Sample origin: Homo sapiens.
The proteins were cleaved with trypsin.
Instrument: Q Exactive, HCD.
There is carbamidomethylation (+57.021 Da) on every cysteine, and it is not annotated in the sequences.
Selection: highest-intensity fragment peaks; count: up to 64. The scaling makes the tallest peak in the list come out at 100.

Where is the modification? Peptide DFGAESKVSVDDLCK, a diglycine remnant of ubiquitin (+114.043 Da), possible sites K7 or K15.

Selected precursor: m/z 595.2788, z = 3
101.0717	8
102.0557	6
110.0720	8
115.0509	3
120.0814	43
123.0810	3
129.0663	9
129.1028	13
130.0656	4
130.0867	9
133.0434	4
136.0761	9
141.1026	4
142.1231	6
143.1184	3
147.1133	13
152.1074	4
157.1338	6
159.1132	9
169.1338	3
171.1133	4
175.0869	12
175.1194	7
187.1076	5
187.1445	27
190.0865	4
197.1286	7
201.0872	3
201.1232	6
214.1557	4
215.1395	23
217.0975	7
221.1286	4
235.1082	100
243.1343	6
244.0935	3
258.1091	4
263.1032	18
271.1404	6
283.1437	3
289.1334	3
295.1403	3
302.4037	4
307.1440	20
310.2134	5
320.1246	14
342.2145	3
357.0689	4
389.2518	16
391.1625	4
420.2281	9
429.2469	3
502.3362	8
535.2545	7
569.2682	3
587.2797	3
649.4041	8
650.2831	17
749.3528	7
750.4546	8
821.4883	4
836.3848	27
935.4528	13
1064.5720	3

Supporting ion data: y2 at 307.1440, y5 at 650.2831 and y7 at 836.3848. Fit: K7, not K15. The modification sits at K7, so the peptide is DFGAESK[GG]VSVDDLCK.

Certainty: confident, 99%
Labelled peaks:
235.11	a2
120.08	F immonium
836.38	y7
307.14	y2
263.10	b2
650.28	y5
320.12	b3
147.11	y1
129.10	y1-18
935.45	y8
159.11	int. VS-28
420.23	y3
129.07	int. GA
130.09	y1-17
101.07	int. GA-28
749.35	y6
535.25	y4
102.06	E immonium
187.11	int. VS
391.16	b4
133.04	C(cam) immonium
258.11	int. GAE
289.13	y2-18
429.25	int. SK[GG]V
201.09	int. AE
342.21	int. K[GG]V